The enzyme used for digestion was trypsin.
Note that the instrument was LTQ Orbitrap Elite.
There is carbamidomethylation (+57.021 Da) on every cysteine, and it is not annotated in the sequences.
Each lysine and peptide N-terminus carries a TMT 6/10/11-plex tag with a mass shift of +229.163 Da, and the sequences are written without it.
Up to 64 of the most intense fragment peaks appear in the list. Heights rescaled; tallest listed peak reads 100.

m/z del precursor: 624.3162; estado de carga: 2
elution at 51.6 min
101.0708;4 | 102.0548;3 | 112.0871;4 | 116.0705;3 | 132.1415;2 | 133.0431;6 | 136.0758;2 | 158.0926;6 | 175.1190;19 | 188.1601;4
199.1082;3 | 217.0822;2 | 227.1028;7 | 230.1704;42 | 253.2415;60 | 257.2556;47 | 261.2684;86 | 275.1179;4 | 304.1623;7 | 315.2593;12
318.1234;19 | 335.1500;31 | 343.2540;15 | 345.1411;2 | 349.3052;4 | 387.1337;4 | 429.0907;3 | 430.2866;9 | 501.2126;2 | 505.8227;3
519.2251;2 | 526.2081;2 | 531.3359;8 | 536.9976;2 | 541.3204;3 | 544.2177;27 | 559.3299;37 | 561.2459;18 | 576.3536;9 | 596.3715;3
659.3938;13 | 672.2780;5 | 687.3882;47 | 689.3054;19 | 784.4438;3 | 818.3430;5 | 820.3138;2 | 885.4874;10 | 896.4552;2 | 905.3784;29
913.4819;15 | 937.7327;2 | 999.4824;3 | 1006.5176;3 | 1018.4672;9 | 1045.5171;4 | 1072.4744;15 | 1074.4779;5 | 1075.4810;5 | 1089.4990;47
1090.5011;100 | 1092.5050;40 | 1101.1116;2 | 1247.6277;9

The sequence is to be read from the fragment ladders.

Since the precursor at m/z 624.3162 has charge 2+, its neutral mass is 1246.618 Da.

From a start of water plus a proton (19.018), the y ions read from the C-terminal end:
y1 175.1190: +156.1012 = R
y2 335.1500: +160.0310 = C(+57.02)
y4 561.2459: +226.0959 = a mass that would fit E + P
y5 689.3054: +128.0595 = Q
y6 818.3430: +129.0376 = E
y7 905.3784: +87.0354 = S
Last y ion to whole peptide (MH+): 342.25 = L/I with the terminal +229.16

Starting from a proton (1.007), the b series reads from the N-terminus:
b1 343.2540: +342.2467 = L/I with the terminal +229.16
b2 430.2866: +87.0326 = S
b3 559.3299: +129.0433 = E
b4 687.3882: +128.0583 = Q
b5 784.4438: +97.0556 = P
b6 913.4819: +129.0381 = E
Between the last b ion and the whole peptide (MH+ - H2O): 316.13 = a mass that would fit C(+57.02) + R

Answer: the peptide is LSEQPECR, with calculated mass 1246.618 Da. The mass differences alone cannot distinguish L from I.

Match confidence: 0.99
Ion assignments: imm Q (101.0708), imm E (102.0548), imm R-17 (112.0871), imm C(cam) (133.0431), y1-17 (158.0926), y1 (175.1190), tag ion (230.1704), a1 (315.2593), y2-17 (318.1234), y2 (335.1500), b1 (343.2540), int SEQ (345.1411), int PEC (387.1337), b2 (430.2866), a3 (531.3359), b3-18 (541.3204), y4-17 (544.2177), b3 (559.3299), y4 (561.2459), a4 (659.3938), y5-17 (672.2780), b4 (687.3882), y5 (689.3054), b5 (784.4438), y6 (818.3430), a6 (885.4874), b6-17 (896.4552), y7 (905.3784), b6 (913.4819), prec (1247.6277)